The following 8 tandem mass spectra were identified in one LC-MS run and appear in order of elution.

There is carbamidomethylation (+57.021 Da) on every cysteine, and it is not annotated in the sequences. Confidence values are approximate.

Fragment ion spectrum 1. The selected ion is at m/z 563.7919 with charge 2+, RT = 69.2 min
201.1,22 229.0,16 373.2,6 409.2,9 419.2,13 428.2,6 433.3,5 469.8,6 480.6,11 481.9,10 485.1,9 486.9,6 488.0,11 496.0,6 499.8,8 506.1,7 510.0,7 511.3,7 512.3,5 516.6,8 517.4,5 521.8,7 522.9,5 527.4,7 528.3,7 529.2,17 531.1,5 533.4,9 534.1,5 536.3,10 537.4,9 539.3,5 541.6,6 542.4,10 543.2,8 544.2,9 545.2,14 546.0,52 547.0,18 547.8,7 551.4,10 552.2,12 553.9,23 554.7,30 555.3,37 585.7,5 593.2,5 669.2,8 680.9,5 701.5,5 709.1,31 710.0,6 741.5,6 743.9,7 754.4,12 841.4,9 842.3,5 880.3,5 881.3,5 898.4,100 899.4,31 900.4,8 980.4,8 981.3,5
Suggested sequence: DLGSDFFVVK (confident, 99%)
Ion assignments:
201.1,22 [a(2)] 229.0,16 [b(2)] 373.2,6 [b(4)] 409.2,9 [?] 419.2,13 [?] 428.2,6 [?] 433.3,5 [?] 469.8,6 [?] 480.6,11 [?] 481.9,10 [?] 485.1,9 [?] 486.9,6 [?] 488.0,11 [b(5)] 496.0,6 [?] 499.8,8 [?] 506.1,7 [?] 510.0,7 [?] 511.3,7 [?] 512.3,5 [?] 516.6,8 [?] 517.4,5 [?] 521.8,7 [?] 522.9,5 [?] 527.4,7 [?] 528.3,7 [?] 529.2,17 [?] 531.1,5 [?] 533.4,9 [?] 534.1,5 [?] 536.3,10 [?] 537.4,9 [?] 539.3,5 [?] 541.6,6 [?] 542.4,10 [?] 543.2,8 [?] 544.2,9 [?] 545.2,14 [?] 546.0,52 [?] 547.0,18 [?] 547.8,7 [?] 551.4,10 [?] 552.2,12 [?] 553.9,23 [?] 554.7,30 [precursor-18^2] 555.3,37 [?] 585.7,5 [?] 593.2,5 [?] 669.2,8 [?] 680.9,5 [?] 701.5,5 [?] 709.1,31 [?] 710.0,6 [?] 741.5,6 [?] 743.9,7 [?] 754.4,12 [y(6)] 841.4,9 [y(7)] 842.3,5 [y(7) M+1] 880.3,5 [?] 881.3,5 [?] 898.4,100 [y(8)] 899.4,31 [y(8) M+1] 900.4,8 [?] 980.4,8 [b(9)] 981.3,5 [b(9) M+1]

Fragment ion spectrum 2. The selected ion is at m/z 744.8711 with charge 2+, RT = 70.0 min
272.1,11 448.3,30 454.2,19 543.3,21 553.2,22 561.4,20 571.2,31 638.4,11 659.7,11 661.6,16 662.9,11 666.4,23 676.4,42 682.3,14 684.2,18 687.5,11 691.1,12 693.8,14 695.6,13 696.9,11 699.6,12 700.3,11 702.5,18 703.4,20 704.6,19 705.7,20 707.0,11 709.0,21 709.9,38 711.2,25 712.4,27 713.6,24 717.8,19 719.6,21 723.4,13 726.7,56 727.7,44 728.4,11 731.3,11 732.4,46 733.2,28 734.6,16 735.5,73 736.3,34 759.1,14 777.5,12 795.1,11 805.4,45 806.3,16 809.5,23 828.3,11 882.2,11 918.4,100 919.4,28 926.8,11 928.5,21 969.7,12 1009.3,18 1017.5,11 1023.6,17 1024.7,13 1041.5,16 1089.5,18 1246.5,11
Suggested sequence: EINDVLEDICIR (confident, 99%)
Ion assignments:
272.1,11 [?] 448.3,30 [y(3)] 454.2,19 [b(4)-18] 543.3,21 [y(4)-18 or a(5)] 553.2,22 [b(5)-18] 561.4,20 [y(4)] 571.2,31 [b(5)] 638.4,11 [?] 659.7,11 [?] 661.6,16 [?] 662.9,11 [?] 666.4,23 [b(6)-18] 676.4,42 [y(5)] 682.3,14 [?] 684.2,18 [b(6)] 687.5,11 [?] 691.1,12 [?] 693.8,14 [?] 695.6,13 [?] 696.9,11 [?] 699.6,12 [?] 700.3,11 [?] 702.5,18 [?] 703.4,20 [?] 704.6,19 [?] 705.7,20 [?] 707.0,11 [?] 709.0,21 [?] 709.9,38 [?] 711.2,25 [?] 712.4,27 [?] 713.6,24 [?] 717.8,19 [?] 719.6,21 [?] 723.4,13 [?] 726.7,56 [?] 727.7,44 [?] 728.4,11 [?] 731.3,11 [?] 732.4,46 [?] 733.2,28 [?] 734.6,16 [?] 735.5,73 [precursor-18^2] 736.3,34 [?] 759.1,14 [?] 777.5,12 [?] 795.1,11 [?] 805.4,45 [y(6)] 806.3,16 [y(6) M+1] 809.5,23 [?] 828.3,11 [?] 882.2,11 [?] 918.4,100 [y(7)] 919.4,28 [y(7) M+1] 926.8,11 [?] 928.5,21 [b(8)] 969.7,12 [?] 1009.3,18 [?] 1017.5,11 [y(8)] 1023.6,17 [?] 1024.7,13 [?] 1041.5,16 [b(9)] 1089.5,18 [?] 1246.5,11 [y(10)]

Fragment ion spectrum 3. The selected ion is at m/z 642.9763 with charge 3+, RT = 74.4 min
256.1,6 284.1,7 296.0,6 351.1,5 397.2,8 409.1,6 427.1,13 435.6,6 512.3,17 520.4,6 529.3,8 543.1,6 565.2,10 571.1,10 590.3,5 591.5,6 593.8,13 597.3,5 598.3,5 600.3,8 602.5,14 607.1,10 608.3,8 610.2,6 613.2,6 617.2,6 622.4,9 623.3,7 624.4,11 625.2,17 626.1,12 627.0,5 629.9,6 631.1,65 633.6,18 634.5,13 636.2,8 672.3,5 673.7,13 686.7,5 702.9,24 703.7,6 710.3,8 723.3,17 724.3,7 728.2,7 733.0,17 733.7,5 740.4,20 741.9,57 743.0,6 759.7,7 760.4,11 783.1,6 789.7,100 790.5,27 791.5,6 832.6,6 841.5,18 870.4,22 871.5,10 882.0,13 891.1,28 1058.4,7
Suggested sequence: ESPMPDASELFTNVYVK (probable, 90%)
Ion assignments:
256.1,6 [?] 284.1,7 [?] 296.0,6 [b(3)-18] 351.1,5 [?] 397.2,8 [?] 409.1,6 [y(3)] 427.1,13 [b(4)-18] 435.6,6 [?] 512.3,17 [?] 520.4,6 [?] 529.3,8 [b(10)^2] 543.1,6 [?] 565.2,10 [?] 571.1,10 [?] 590.3,5 [?] 591.5,6 [?] 593.8,13 [b(11)-18^2] 597.3,5 [?] 598.3,5 [?] 600.3,8 [y(10)^2] 602.5,14 [?] 607.1,10 [?] 608.3,8 [?] 610.2,6 [?] 613.2,6 [?] 617.2,6 [?] 622.4,9 [y(5)] 623.3,7 [?] 624.4,11 [?] 625.2,17 [?] 626.1,12 [?] 627.0,5 [?] 629.9,6 [?] 631.1,65 [?] 633.6,18 [?] 634.5,13 [?] 636.2,8 [?] 672.3,5 [?] 673.7,13 [?] 686.7,5 [?] 702.9,24 [?] 703.7,6 [?] 710.3,8 [b(13)^2 or b(7)-18] 723.3,17 [y(6)] 724.3,7 [y(6) M+1] 728.2,7 [b(7)] 733.0,17 [y(13)-18^2] 733.7,5 [?] 740.4,20 [?] 741.9,57 [y(13)^2] 743.0,6 [?] 759.7,7 [?] 760.4,11 [?] 783.1,6 [?] 789.7,100 [?] 790.5,27 [?] 791.5,6 [?] 832.6,6 [?] 841.5,18 [b(15)^2] 870.4,22 [y(7)] 871.5,10 [y(7) M+1] 882.0,13 [b(16)-18^2] 891.1,28 [?] 1058.4,7 [?]

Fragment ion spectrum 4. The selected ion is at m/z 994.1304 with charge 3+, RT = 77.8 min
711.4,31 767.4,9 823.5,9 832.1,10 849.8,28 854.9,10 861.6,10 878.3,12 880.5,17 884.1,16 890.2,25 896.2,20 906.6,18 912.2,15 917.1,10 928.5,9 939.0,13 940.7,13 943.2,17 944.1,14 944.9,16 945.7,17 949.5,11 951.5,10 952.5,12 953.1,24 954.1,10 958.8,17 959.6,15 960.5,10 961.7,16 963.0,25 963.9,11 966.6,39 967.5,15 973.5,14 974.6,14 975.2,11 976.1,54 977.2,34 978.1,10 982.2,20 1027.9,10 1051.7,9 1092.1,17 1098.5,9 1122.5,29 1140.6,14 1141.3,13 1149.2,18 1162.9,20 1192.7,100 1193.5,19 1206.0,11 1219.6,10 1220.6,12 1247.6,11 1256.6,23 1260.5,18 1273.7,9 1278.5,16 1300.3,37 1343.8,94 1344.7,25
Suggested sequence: FFSSQSNEELISLDEYVESM[Oxidation]KPEQK (probable, 90%)
Ion assignments:
711.4,31 [?] 767.4,9 [?] 823.5,9 [?] 832.1,10 [?] 849.8,28 [y(14)^2] 854.9,10 [?] 861.6,10 [?] 878.3,12 [?] 880.5,17 [?] 884.1,16 [?] 890.2,25 [?] 896.2,20 [?] 906.6,18 [y(15)^2] 912.2,15 [?] 917.1,10 [?] 928.5,9 [?] 939.0,13 [?] 940.7,13 [?] 943.2,17 [?] 944.1,14 [?] 944.9,16 [?] 945.7,17 [?] 949.5,11 [?] 951.5,10 [?] 952.5,12 [?] 953.1,24 [?] 954.1,10 [?] 958.8,17 [?] 959.6,15 [?] 960.5,10 [?] 961.7,16 [?] 963.0,25 [y(16)^2] 963.9,11 [?] 966.6,39 [?] 967.5,15 [?] 973.5,14 [?] 974.6,14 [?] 975.2,11 [?] 976.1,54 [?] 977.2,34 [?] 978.1,10 [?] 982.2,20 [?] 1027.9,10 [?] 1051.7,9 [?] 1092.1,17 [y(18)^2] 1098.5,9 [?] 1122.5,29 [?] 1140.6,14 [?] 1141.3,13 [?] 1149.2,18 [y(19)^2] 1162.9,20 [?] 1192.7,100 [y(20)^2] 1193.5,19 [?] 1206.0,11 [?] 1219.6,10 [?] 1220.6,12 [?] 1247.6,11 [?] 1256.6,23 [y(21)^2] 1260.5,18 [?] 1273.7,9 [?] 1278.5,16 [?] 1300.3,37 [y(22)^2] 1343.8,94 [y(23)^2] 1344.7,25 [?]

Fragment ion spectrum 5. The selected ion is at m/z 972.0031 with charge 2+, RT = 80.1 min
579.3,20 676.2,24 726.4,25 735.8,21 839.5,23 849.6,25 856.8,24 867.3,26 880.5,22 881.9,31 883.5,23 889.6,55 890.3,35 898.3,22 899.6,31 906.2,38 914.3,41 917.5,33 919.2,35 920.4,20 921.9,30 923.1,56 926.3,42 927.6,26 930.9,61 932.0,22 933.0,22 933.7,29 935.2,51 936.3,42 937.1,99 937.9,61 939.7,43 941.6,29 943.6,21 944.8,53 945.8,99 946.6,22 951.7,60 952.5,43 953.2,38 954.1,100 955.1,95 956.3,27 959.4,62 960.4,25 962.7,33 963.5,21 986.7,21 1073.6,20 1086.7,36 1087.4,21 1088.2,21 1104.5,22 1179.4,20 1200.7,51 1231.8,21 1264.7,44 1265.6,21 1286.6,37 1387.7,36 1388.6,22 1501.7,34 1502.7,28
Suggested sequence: NVDNLTGQYVLFLGAYR (probable, 90%)
Ion assignments:
579.3,20 [y(5)] 676.2,24 [?] 726.4,25 [y(6)] 735.8,21 [?] 839.5,23 [y(7)] 849.6,25 [?] 856.8,24 [?] 867.3,26 [?] 880.5,22 [?] 881.9,31 [?] 883.5,23 [?] 889.6,55 [?] 890.3,35 [?] 898.3,22 [?] 899.6,31 [?] 906.2,38 [?] 914.3,41 [?] 917.5,33 [?] 919.2,35 [?] 920.4,20 [?] 921.9,30 [?] 923.1,56 [?] 926.3,42 [?] 927.6,26 [?] 930.9,61 [?] 932.0,22 [?] 933.0,22 [?] 933.7,29 [?] 935.2,51 [?] 936.3,42 [?] 937.1,99 [?] 937.9,61 [?] 939.7,43 [?] 941.6,29 [?] 943.6,21 [?] 944.8,53 [?] 945.8,99 [?] 946.6,22 [?] 951.7,60 [?] 952.5,43 [?] 953.2,38 [?] 954.1,100 [?] 955.1,95 [?] 956.3,27 [?] 959.4,62 [?] 960.4,25 [?] 962.7,33 [precursor-18^2] 963.5,21 [?] 986.7,21 [?] 1073.6,20 [?] 1086.7,36 [?] 1087.4,21 [?] 1088.2,21 [?] 1104.5,22 [b(10)] 1179.4,20 [?] 1200.7,51 [?] 1231.8,21 [?] 1264.7,44 [?] 1265.6,21 [?] 1286.6,37 [y(11)] 1387.7,36 [y(12)] 1388.6,22 [y(12) M+1] 1501.7,34 [?] 1502.7,28 [?]

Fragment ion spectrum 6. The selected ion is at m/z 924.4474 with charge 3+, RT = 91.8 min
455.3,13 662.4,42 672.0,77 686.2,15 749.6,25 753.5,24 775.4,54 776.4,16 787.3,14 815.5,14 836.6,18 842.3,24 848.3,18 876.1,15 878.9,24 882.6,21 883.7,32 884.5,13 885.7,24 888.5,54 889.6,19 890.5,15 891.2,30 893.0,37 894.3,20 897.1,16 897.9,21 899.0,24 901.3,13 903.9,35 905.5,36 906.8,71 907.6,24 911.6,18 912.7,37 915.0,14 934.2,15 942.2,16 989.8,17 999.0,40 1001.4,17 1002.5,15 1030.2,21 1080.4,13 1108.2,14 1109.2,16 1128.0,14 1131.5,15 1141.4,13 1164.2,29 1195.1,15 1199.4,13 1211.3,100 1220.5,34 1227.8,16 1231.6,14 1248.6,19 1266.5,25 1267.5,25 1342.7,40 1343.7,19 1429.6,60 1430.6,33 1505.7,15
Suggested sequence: SDGPSLEFTCTAYPDEILIDTLSVK (probable, 90%)
Ion assignments:
455.3,13 [?] 662.4,42 [y(6)] 672.0,77 [y(12)^2] 686.2,15 [b(7)] 749.6,25 [?] 753.5,24 [y(13)^2] 775.4,54 [y(7)] 776.4,16 [y(7) M+1] 787.3,14 [?] 815.5,14 [?] 836.6,18 [?] 842.3,24 [?] 848.3,18 [?] 876.1,15 [?] 878.9,24 [?] 882.6,21 [?] 883.7,32 [?] 884.5,13 [?] 885.7,24 [b(16)^2] 888.5,54 [y(8)] 889.6,19 [y(8) M+1] 890.5,15 [?] 891.2,30 [?] 893.0,37 [?] 894.3,20 [?] 897.1,16 [?] 897.9,21 [?] 899.0,24 [?] 901.3,13 [?] 903.9,35 [?] 905.5,36 [?] 906.8,71 [?] 907.6,24 [?] 911.6,18 [?] 912.7,37 [?] 915.0,14 [?] 934.2,15 [?] 942.2,16 [?] 989.8,17 [?] 999.0,40 [b(18)^2] 1001.4,17 [?] 1002.5,15 [?] 1030.2,21 [?] 1080.4,13 [?] 1108.2,14 [y(19)^2] 1109.2,16 [?] 1128.0,14 [?] 1131.5,15 [?] 1141.4,13 [?] 1164.2,29 [?] 1195.1,15 [?] 1199.4,13 [?] 1211.3,100 [b(22)-18^2] 1220.5,34 [b(22)^2] 1227.8,16 [?] 1231.6,14 [?] 1248.6,19 [b(12)-18] 1266.5,25 [b(12)] 1267.5,25 [b(12) M+1] 1342.7,40 [y(12) or y(24)^2] 1343.7,19 [?] 1429.6,60 [b(13)] 1430.6,33 [b(13) M+1] 1505.7,15 [y(13)]

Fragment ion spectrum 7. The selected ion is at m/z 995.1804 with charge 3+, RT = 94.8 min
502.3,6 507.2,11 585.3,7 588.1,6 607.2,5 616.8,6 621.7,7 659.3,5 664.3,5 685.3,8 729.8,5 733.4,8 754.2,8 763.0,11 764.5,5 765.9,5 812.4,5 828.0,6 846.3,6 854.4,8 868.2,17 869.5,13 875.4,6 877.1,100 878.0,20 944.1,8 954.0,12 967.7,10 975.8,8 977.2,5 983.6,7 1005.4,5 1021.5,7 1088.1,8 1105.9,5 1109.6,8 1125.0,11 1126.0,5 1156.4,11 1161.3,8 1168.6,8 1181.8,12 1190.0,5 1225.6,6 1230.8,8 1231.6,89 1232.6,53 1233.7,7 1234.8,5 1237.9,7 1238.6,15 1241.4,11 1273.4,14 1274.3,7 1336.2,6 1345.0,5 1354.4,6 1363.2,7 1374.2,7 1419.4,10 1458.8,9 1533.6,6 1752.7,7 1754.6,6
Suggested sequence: GGLEEIRNEAVDLENIPIEEVFEQLK (probable, 90%)
Ion assignments:
502.3,6 [?] 507.2,11 [?] 585.3,7 [?] 588.1,6 [?] 607.2,5 [?] 616.8,6 [?] 621.7,7 [?] 659.3,5 [?] 664.3,5 [y(5)] 685.3,8 [?] 729.8,5 [?] 733.4,8 [?] 754.2,8 [?] 763.0,11 [?] 764.5,5 [?] 765.9,5 [?] 812.4,5 [?] 828.0,6 [?] 846.3,6 [?] 854.4,8 [?] 868.2,17 [b(16)-18^2] 869.5,13 [b(8)] 875.4,6 [y(7)-17] 877.1,100 [b(16)^2] 878.0,20 [?] 944.1,8 [?] 954.0,12 [?] 967.7,10 [?] 975.8,8 [?] 977.2,5 [?] 983.6,7 [?] 1005.4,5 [?] 1021.5,7 [y(8)] 1088.1,8 [?] 1105.9,5 [?] 1109.6,8 [?] 1125.0,11 [?] 1126.0,5 [?] 1156.4,11 [?] 1161.3,8 [?] 1168.6,8 [b(11)] 1181.8,12 [?] 1190.0,5 [?] 1225.6,6 [?] 1230.8,8 [?] 1231.6,89 [y(10)] 1232.6,53 [y(10) M+1] 1233.7,7 [?] 1234.8,5 [?] 1237.9,7 [?] 1238.6,15 [?] 1241.4,11 [?] 1273.4,14 [?] 1274.3,7 [?] 1336.2,6 [?] 1345.0,5 [?] 1354.4,6 [?] 1363.2,7 [?] 1374.2,7 [?] 1419.4,10 [b(25)^2] 1458.8,9 [y(12)] 1533.6,6 [?] 1752.7,7 [b(16)] 1754.6,6 [?]

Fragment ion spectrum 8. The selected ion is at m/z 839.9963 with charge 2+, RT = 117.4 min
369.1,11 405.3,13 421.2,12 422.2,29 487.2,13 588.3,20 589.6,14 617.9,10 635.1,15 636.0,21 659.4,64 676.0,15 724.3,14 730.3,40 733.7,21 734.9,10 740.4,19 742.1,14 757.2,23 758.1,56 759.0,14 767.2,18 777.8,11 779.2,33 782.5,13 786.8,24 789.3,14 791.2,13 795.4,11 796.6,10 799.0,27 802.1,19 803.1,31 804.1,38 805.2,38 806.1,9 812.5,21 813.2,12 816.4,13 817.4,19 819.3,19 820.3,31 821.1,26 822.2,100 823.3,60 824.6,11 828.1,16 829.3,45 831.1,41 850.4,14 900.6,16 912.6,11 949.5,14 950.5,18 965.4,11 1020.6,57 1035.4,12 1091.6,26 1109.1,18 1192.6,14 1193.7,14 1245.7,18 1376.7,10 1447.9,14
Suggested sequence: [Acetyl]-ATPLIAGLAVAATALAGR (probable, 90%)
Ion assignments:
369.1,11 [?] 405.3,13 [?] 421.2,12 [?] 422.2,29 [?] 487.2,13 [y(5)] 588.3,20 [y(6)] 589.6,14 [?] 617.9,10 [?] 635.1,15 [?] 636.0,21 [?] 659.4,64 [y(7)] 676.0,15 [?] 724.3,14 [?] 730.3,40 [y(8)] 733.7,21 [?] 734.9,10 [?] 740.4,19 [?] 742.1,14 [?] 757.2,23 [?] 758.1,56 [?] 759.0,14 [?] 767.2,18 [?] 777.8,11 [?] 779.2,33 [?] 782.5,13 [?] 786.8,24 [?] 789.3,14 [?] 791.2,13 [?] 795.4,11 [?] 796.6,10 [?] 799.0,27 [?] 802.1,19 [?] 803.1,31 [?] 804.1,38 [?] 805.2,38 [?] 806.1,9 [?] 812.5,21 [?] 813.2,12 [?] 816.4,13 [?] 817.4,19 [?] 819.3,19 [?] 820.3,31 [?] 821.1,26 [?] 822.2,100 [?] 823.3,60 [?] 824.6,11 [?] 828.1,16 [?] 829.3,45 [y(9)] 831.1,41 [precursor-18^2] 850.4,14 [b(9)] 900.6,16 [y(10)] 912.6,11 [?] 949.5,14 [b(10)] 950.5,18 [?] 965.4,11 [?] 1020.6,57 [b(11)] 1035.4,12 [?] 1091.6,26 [b(12)] 1109.1,18 [?] 1192.6,14 [b(13)] 1193.7,14 [?] 1245.7,18 [b(14)-18] 1376.7,10 [b(15)] 1447.9,14 [b(16)]

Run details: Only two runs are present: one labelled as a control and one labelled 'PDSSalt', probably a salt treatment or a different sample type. Enzyme used for proteolysis: trypsin. Fragmentation type: CID. Fragments were measured at unit resolution, so match them within 0.5 m/z.